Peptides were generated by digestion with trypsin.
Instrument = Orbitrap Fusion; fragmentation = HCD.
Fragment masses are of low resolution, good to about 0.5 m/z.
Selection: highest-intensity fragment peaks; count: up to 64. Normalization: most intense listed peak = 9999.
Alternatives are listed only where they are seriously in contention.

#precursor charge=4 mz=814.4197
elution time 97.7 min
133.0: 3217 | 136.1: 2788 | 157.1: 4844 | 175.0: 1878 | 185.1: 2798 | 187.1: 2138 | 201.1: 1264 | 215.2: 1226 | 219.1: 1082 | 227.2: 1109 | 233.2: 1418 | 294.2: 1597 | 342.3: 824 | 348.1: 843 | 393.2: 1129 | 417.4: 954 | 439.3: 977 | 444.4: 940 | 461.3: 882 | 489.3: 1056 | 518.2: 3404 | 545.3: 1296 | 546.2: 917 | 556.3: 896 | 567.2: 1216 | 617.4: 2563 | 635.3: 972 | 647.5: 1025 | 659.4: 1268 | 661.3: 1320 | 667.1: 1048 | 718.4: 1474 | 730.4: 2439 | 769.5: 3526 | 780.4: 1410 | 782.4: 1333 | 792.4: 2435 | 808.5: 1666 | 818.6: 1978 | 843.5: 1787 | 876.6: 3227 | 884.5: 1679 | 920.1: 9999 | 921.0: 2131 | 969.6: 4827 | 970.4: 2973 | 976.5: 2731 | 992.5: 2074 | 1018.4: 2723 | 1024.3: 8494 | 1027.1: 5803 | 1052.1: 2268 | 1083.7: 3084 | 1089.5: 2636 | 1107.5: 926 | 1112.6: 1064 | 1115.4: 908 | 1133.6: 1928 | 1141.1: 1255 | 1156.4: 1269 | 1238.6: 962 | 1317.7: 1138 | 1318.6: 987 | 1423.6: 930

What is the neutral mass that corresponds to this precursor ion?
Computed: 3253.650 Da. Method: (m/z − 1.00728) × 4.

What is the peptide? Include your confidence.
AIYTQRNELLDVSDVSETINSIREDVFK (0.99)

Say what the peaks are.
136.1 -> Y immonium; 157.1 -> a2; 185.1 -> b2; 294.2 -> y2; 348.1 -> b3; 393.2 -> y3; 545.3 -> b9 2+; 659.4 -> b11 2+; 661.3 -> y11 2+; 769.5 -> y13 2+; 876.6 -> y15 2+; 920.1 -> y16 2+; 969.6 -> y17 2+; 976.5 -> b8; 1024.3 -> y26 3+; 1027.1 -> y18 2+; 1083.7 -> y19 2+; 1089.5 -> b9; 1107.5 -> y9; 1317.7 -> b11; 1318.6 -> b11 isotope

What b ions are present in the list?
b2, b3, b8, b9 and b11.

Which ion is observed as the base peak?
Ion: y16 2+. m/z: 920.1. Corresponds to the last 16 residues (SDVSETINSIREDVFK), charge 2+.

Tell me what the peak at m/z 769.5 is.
m/z 769.5 is due to y13 2+, that is, the last 13 residues (SETINSIREDVFK), charge 2+.